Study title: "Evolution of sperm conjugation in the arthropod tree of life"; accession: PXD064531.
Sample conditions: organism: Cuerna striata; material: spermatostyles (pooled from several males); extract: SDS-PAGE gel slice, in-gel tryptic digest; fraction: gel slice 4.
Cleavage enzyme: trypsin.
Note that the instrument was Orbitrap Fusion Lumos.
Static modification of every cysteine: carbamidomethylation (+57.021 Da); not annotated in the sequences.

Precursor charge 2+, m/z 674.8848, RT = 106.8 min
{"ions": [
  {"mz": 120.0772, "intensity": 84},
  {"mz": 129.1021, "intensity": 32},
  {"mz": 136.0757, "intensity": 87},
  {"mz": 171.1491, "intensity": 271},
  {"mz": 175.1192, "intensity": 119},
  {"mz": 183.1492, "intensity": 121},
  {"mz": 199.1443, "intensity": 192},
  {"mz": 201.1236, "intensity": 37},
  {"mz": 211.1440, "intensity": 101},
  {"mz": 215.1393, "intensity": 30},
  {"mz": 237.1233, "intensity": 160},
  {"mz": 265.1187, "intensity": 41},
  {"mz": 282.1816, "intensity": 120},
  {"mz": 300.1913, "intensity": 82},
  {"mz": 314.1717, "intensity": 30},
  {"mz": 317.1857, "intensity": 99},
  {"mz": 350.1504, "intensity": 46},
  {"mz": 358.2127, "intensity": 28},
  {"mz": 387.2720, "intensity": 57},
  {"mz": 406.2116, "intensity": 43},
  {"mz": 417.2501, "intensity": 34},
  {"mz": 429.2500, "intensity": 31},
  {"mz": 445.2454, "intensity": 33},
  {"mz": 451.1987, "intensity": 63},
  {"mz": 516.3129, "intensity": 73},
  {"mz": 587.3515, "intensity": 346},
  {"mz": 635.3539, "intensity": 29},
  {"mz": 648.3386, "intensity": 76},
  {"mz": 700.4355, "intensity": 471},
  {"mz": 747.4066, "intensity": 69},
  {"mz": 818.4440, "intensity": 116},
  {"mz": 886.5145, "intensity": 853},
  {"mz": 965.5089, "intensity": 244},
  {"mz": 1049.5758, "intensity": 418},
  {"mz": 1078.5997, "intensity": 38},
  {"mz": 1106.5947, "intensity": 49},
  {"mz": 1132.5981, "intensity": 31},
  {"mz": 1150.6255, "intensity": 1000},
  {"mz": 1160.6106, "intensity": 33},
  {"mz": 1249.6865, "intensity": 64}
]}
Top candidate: VVTYWLAELVR
Conf.: firm
Formula: C65H101N15O16 | Theoretical neutral mass: 1347.7551 Da | Mass error: -0.0 ppm | Explained intensity: 78% | Backbone bonds with an ion: 9 of 10 | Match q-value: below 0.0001 | Stretches of unproven order: L9-V10
What each peak is: 1150.6255 y9; 886.5145 y7; 700.4355 y6; 1049.5758 y8; 587.3515 y5; 171.1491 a2; 199.1443 b2; 237.1233 internal TY-CO; 282.1816 b3-H2O; 175.1192 y1; 136.0757 Imm-Y; 300.1913 b3; 516.3129 y4; 1249.6865 y10; 451.1987 internal TYW; 387.2720 y3; 350.1504 internal YW; 265.1187 internal TY; 201.1236 internal VT; 445.2454 b4-H2O; 314.1717 internal LAE
Probable co-eluting peptide: ATPLFAVLEGAMK (2+), giving 406.2116 y4; 648.3386 y6; 747.4066 y7; 818.4440 y8; 965.5089 y9; 1078.5997 y10